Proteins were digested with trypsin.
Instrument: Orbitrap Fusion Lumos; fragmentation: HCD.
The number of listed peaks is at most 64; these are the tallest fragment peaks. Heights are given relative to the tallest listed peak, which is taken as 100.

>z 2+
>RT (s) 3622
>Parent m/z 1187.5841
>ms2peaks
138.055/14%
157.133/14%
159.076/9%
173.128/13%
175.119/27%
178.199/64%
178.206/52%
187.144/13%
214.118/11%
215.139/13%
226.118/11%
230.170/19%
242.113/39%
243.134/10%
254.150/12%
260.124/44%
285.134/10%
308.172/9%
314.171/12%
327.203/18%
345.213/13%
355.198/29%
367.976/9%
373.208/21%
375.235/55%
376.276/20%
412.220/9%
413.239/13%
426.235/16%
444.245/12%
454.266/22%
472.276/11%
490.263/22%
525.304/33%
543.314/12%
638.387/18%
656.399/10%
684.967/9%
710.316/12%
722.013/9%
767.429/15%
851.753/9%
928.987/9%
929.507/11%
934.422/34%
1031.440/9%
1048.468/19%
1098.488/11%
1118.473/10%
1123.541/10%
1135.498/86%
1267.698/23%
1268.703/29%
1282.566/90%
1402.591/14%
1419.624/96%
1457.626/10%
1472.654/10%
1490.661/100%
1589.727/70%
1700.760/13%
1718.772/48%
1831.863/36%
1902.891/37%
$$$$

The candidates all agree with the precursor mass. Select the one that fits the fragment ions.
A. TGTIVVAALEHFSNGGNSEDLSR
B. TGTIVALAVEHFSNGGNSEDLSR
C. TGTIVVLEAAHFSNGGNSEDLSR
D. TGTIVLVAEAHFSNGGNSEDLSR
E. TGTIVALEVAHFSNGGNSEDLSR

E, sequence TGTIVALEVAHFSNGGNSEDLSR. The b and y ion matches total 14 for A, 18 for B, 15 for C, 15 for D and 20 for E.

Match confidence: almost certain, 99%
Identified fragments:
1490.661	y14
1419.624	y13
1282.566	y12
1135.498	y11
1589.727	y15
375.235	y3
1718.772	y16
260.124	b3
242.113	b3-H2O
1902.891	y18
1831.863	y17
934.422	y9
525.304	b6-H2O
355.198	b4-H2O
175.119	y1
490.263	y4
454.266	b5-H2O
373.208	b4
1048.468	y10
638.387	b7-H2O
767.429	b8-H2O
1402.591	y13-NH3
345.213	a4
413.239	int. VALE
187.144	int. TI-CO
215.139	int. TI
1700.760	y16-H2O
543.314	b6
314.171	int. ALE
710.316	y13^2
472.276	b5
1118.473	y11-NH3
285.134	int. HF
1472.654	y14-H2O
656.399	b7
243.134	int. LE
1031.440	y10-NH3
308.172	int. VAH
159.076	b2